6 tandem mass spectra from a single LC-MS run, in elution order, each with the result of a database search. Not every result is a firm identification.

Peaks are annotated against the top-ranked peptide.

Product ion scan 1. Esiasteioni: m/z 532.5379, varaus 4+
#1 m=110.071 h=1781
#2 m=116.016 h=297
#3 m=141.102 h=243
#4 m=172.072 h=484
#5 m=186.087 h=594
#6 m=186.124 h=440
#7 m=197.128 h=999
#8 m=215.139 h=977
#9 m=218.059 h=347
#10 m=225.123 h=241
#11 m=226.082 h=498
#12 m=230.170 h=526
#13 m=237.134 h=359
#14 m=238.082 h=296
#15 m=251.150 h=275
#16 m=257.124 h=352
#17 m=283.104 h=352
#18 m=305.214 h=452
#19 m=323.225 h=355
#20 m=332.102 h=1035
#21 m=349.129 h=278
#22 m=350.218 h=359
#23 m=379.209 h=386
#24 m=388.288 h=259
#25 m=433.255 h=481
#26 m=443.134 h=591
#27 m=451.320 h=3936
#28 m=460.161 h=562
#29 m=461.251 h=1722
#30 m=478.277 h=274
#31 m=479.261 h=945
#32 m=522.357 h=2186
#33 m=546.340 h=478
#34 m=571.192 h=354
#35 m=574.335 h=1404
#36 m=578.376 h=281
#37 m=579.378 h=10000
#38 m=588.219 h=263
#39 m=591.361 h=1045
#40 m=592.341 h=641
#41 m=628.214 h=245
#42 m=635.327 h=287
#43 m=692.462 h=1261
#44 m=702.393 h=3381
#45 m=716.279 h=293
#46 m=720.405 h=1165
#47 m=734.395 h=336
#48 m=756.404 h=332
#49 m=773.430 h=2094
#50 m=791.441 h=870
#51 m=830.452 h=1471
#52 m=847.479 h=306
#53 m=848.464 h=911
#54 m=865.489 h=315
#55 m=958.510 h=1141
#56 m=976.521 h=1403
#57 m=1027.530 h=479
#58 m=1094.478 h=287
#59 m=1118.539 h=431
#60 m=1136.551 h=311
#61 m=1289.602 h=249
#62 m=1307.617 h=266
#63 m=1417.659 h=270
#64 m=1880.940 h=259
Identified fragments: 451.320 is y1 +K(+304.21) | 522.357 is y2 +A | 579.378 is y3 +G | 692.462 is y4 +I | 479.261 is b4 | 592.341 is b5 +I | 720.405 is b6 +Q | 791.441 is b7 +A | 848.464 is b8 +G | 976.521 is b9 +Q | 1136.551 is b10 +C(+57.02) | 1307.617 is b12 +GN | 225.123 is b2-H2O | 461.251 is b4-H2O | 574.335 is b5-H2O | 702.393 is b6-H2O | 773.430 is b7-H2O | 830.452 is b8-H2O | 958.510 is b9-H2O | 1118.539 is b10-H2O | 1289.602 is b12-H2O | 1417.659 is b13-H2O | 215.139 is a2 | 172.072 is internal GN | 186.087 is internal GQ | 218.059 is internal C(+57.02)G | 237.134 is internal VH | 251.150 is internal HI | 257.124 is internal QAG | 332.102 is internal C(+57.02)GN | 350.218 is internal IVH | 379.209 is internal HIQ | 460.161 is internal QC(+57.02)GN | 478.277 is internal VHIQ | 110.071 is imm(H) | 305.214 is intact tag
Rank 1: EIVHIQAGQC(+57.02)GNQIGAK(+304.21) [50%] or EIVHLQAGQC(+57.02)GNQIGAK(+304.21) [50%]

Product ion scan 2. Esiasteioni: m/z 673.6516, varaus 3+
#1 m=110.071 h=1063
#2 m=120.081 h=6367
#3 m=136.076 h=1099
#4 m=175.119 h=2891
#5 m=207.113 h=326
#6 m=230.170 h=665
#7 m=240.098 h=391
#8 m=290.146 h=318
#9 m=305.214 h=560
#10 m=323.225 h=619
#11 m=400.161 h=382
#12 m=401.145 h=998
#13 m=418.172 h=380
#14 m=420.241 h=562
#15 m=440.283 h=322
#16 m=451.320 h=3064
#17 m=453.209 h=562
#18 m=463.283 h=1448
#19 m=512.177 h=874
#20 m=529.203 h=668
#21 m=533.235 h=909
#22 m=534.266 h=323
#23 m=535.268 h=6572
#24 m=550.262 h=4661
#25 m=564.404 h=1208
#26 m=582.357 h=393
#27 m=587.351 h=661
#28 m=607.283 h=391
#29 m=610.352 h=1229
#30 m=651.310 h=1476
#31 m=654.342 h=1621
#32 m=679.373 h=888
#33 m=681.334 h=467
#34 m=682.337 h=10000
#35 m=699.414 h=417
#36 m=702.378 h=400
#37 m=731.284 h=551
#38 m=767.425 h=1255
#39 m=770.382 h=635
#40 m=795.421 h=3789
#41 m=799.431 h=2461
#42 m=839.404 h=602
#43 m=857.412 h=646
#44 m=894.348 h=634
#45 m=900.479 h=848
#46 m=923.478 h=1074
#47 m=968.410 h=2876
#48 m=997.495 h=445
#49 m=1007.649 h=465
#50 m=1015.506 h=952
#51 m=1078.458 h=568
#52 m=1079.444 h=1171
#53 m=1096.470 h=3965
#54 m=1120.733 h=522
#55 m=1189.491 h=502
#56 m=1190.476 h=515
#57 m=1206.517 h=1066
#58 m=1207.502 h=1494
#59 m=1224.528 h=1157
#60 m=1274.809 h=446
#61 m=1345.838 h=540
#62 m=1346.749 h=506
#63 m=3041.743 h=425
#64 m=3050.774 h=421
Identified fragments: 175.119 is y1 +R | 290.146 is y2 +D | 453.209 is y3 +Y | 550.262 is y4 +P | 651.310 is y5 +T | 968.410 is y8 +N(-17.03)GY | 1096.470 is y9 +Q | 1224.528 is y10 +Q | 420.241 is b1 +(+304.21)-D | 535.268 is b2 +D | 682.337 is b3 +F | 795.421 is b4 +L | 923.478 is b5 +Q | 533.235 is y4-NH3 | 1078.458 is y9-H2O | 1079.444 is y9-NH3 | 1206.517 is y10-H2O | 1207.502 is y10-NH3 | 654.342 is a3 | 767.425 is a4 | 120.081 is imm(F) | 136.076 is imm(Y) | 305.214 is intact tag
Rank 1: (+304.21)-DDFLQQN(-17.03)GYTPYDR [65%] or (+304.21)-DDFLQQ(-17.03)NGYTPYDR [5%]

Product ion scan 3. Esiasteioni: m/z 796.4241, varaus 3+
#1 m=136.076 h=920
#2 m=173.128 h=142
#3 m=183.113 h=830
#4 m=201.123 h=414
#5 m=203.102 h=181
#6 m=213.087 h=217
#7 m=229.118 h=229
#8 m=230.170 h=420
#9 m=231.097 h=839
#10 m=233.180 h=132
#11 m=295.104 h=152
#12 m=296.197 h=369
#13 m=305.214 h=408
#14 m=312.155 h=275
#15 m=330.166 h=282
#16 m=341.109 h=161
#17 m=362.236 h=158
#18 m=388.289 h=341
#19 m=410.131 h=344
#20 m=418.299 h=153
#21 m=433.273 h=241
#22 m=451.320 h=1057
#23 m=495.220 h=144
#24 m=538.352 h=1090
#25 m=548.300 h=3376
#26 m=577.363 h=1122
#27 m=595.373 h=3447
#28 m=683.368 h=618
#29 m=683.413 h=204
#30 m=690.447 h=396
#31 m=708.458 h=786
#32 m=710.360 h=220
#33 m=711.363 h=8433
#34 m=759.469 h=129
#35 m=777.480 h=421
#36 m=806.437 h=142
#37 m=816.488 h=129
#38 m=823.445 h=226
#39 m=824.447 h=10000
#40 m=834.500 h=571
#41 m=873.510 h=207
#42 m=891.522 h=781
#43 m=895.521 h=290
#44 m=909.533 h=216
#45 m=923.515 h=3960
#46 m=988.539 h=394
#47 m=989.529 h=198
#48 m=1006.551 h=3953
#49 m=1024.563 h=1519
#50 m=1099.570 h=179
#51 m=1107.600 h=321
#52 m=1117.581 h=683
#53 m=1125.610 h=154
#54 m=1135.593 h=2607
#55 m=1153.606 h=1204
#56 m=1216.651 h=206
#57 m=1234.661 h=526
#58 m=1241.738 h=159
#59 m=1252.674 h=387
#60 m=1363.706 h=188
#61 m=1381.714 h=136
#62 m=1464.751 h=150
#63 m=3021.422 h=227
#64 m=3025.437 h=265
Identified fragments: 451.320 is y1 +K(+304.21) | 538.352 is y2 +S | 595.373 is y3 +G | 708.458 is y4 +L | 909.533 is y7 +GGS | 1006.551 is y8 +N(-17.03) | 1135.593 is y9 +E | 1234.661 is y10 +V | 1363.706 is y11 +E | 1464.751 is y12 +T | 362.236 is b1 +(+304.21)-G | 433.273 is b2 +A | 548.300 is b3 +D | 711.363 is b4 +Y | 824.447 is b5 +L | 923.515 is b6 +V | 1024.563 is b7 +T | 1153.606 is b8 +E | 1252.674 is b9 +V | 1381.714 is b10 +E | 577.363 is y3-H2O | 690.447 is y4-H2O | 777.480 is y5-H2O | 834.500 is y6-H2O | 891.522 is y7-H2O | 988.539 is y8-H2O | 989.529 is y8-NH3 | 1117.581 is y9-H2O | 1216.651 is y10-H2O | 806.437 is b5-H2O | 683.368 is a4 | 895.521 is a6 | 1125.610 is a8 | 173.128 is internal VT-CO | 183.113 is internal VT-H2O | 201.123 is internal VT | 203.102 is internal TE-CO | 213.087 is internal TE-H2O | 229.118 is internal EV | 231.097 is internal TE | 312.155 is internal VTE-H2O | 330.166 is internal VTE | 341.109 is internal EN(-17.03)GG | 136.076 is imm(Y) | 305.214 is intact tag
Rank 1: (+304.21)-GADYLVTEVEN(-17.03)GGSLGSK(+304.21) [90%]
Calculated monoisotopic mass: 2386.2513 Da | Share of listed intensity explained: 93% | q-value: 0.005 | Order taken from the database: G12-S14

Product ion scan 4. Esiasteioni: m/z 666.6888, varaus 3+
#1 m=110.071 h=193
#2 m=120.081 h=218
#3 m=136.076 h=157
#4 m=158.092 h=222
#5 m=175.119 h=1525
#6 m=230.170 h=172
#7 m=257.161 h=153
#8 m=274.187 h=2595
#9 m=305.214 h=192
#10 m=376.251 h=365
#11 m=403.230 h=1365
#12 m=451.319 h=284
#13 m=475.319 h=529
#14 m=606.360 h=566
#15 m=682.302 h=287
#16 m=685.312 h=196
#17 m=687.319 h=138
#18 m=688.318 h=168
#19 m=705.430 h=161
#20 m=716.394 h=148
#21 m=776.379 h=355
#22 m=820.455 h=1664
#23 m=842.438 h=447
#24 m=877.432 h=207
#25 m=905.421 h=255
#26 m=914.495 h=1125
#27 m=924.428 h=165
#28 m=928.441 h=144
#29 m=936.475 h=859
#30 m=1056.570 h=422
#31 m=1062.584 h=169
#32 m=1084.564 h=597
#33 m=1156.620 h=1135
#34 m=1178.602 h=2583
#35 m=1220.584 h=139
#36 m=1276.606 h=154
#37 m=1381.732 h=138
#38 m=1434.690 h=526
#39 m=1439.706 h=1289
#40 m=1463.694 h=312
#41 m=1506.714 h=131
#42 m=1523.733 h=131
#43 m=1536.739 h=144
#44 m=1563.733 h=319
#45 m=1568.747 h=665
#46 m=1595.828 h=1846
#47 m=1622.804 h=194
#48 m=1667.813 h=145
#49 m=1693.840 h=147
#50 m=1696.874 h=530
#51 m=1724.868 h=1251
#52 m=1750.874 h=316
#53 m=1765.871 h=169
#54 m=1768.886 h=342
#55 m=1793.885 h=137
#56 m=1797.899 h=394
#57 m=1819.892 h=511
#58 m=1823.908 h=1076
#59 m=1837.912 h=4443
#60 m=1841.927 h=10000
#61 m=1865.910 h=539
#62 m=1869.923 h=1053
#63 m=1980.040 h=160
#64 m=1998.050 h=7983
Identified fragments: 175.119 is y1 +R | 274.187 is y2 +V | 403.230 is y3 +E | 716.394 is y6 +VVD | 914.495 is y8 +PT | 1178.602 is y10 +LE(+21.98) | 1523.733 is y13 +MVD | 1622.804 is y14 +V | 376.251 is b1 +(+304.21)-A | 475.319 is b2 +V | 606.360 is b3 +M | 705.430 is b4 +V | 820.455 is b5 +D | 1084.564 is b7 +LE(+21.98) | 1381.732 is b10 +PTV | 1595.828 is b12 +VD | 1724.868 is b13 +E | 158.092 is y1-NH3 | 257.161 is y2-NH3 | 1276.606 is y11-NH3 | 1506.714 is y13-NH3 | 1056.570 is a7 | 1696.874 is a13 | 1998.050 is parent | 305.214 is intact tag
Rank 1: (+304.21)-AVMVDLEPTVVDEVR and a sodium ion in place of a proton (+21.982 Da), position not fixed by the fragments [90%]

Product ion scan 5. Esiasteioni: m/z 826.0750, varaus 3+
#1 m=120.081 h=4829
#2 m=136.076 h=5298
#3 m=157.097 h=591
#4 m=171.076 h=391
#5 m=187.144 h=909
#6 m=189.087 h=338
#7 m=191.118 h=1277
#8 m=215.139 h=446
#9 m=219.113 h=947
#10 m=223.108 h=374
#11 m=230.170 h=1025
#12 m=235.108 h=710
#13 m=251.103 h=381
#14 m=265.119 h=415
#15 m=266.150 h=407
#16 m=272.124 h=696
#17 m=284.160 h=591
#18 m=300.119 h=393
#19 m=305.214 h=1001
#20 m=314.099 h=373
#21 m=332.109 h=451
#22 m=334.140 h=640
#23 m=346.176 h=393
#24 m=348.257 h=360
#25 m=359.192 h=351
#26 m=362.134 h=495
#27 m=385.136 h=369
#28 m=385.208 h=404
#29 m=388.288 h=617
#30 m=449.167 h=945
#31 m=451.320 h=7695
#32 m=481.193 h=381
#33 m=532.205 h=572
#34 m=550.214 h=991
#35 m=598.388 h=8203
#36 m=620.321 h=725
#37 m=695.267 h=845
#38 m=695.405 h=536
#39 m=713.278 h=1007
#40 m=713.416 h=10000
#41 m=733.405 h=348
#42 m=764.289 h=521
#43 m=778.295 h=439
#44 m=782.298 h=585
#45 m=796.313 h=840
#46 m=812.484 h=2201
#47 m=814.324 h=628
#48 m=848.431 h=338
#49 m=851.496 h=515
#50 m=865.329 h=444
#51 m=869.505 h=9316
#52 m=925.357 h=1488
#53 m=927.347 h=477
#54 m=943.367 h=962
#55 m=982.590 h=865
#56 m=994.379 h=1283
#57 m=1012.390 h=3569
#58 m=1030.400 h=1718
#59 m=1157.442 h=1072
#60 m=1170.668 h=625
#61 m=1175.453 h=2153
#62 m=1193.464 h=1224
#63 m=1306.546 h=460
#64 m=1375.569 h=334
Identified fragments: 451.320 is y1 +K(+304.21) | 598.388 is y2 +F | 713.416 is y3 +D | 812.484 is y4 +V | 869.505 is y5 +G | 982.590 is y6 +I | 1170.668 is y8 +ST | 219.113 is b2 +FA | 334.140 is b3 +D | 449.167 is b4 +D | 550.214 is b5 +T | 713.278 is b6 +Y | 814.324 is b7 +T | 943.367 is b8 +E | 1030.400 is b9 +S | 1193.464 is b10 +Y | 1306.546 is b11 +I | 695.405 is y3-H2O | 851.496 is y5-H2O | 532.205 is b5-H2O | 695.267 is b6-H2O | 796.313 is b7-H2O | 925.357 is b8-H2O | 1012.390 is b9-H2O | 1175.453 is b10-H2O | 1375.569 is b12-H2O | 191.118 is a2 | 157.097 is internal GV | 171.076 is internal ST-H2O | 187.144 is internal TI-CO | 189.087 is internal ST | 215.139 is internal TI | 223.108 is internal SY-CO | 251.103 is internal SY | 265.119 is internal TY | 272.124 is internal GVD | 314.099 is internal DDT-H2O | 332.109 is internal DDT | 359.192 is internal STIG | 385.208 is internal IGVD | 481.193 is internal DTYT | 120.081 is imm(F) | 136.076 is imm(Y) | 305.214 is intact tag
Rank 1: FADDTYTESYISTIGVDFK(+304.21) [99%]
Calculated monoisotopic mass: 2475.2018 Da | Share of listed intensity explained: 87% | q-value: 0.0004 | Order taken from the database: F1-A2, S12-T13

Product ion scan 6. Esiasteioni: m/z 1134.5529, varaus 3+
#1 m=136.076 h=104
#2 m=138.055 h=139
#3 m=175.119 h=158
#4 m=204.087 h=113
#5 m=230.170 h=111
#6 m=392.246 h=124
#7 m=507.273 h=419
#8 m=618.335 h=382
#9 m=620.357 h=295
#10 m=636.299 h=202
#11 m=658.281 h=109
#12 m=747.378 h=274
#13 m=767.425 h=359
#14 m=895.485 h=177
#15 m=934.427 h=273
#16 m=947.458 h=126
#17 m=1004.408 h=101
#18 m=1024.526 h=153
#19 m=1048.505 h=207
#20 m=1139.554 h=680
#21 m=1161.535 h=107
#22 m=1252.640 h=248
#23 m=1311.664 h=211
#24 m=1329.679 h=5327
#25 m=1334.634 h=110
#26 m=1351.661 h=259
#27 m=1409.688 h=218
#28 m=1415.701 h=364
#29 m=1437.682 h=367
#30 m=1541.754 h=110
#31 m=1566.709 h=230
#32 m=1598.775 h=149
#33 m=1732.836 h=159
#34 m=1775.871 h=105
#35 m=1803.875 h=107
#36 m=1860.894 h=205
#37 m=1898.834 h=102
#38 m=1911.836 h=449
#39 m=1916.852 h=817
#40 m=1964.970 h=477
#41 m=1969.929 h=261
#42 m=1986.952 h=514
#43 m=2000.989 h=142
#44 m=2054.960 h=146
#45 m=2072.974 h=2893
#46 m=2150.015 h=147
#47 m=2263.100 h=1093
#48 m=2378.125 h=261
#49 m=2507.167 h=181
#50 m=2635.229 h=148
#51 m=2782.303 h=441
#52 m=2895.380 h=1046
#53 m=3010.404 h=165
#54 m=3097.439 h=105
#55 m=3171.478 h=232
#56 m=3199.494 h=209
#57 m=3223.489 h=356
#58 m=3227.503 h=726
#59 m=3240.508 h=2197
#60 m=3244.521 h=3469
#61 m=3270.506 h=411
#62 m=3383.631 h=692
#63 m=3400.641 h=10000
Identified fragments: -
Rank 1: no peptide assigned

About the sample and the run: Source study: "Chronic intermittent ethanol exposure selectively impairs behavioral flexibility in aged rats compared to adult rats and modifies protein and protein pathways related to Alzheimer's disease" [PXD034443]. The sample was taken from Rattus norvegicus. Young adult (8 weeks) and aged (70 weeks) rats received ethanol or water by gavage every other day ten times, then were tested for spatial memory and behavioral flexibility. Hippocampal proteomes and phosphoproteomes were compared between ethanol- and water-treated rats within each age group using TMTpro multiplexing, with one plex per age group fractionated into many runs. Sample conditions: material: hippocampus; time: young adult (8 weeks old at start); tmt mix: ethanol gavage and water gavage rats; fraction: 17. Proteolysis: trypsin. What were the spectra measured on? Q Exactive HF.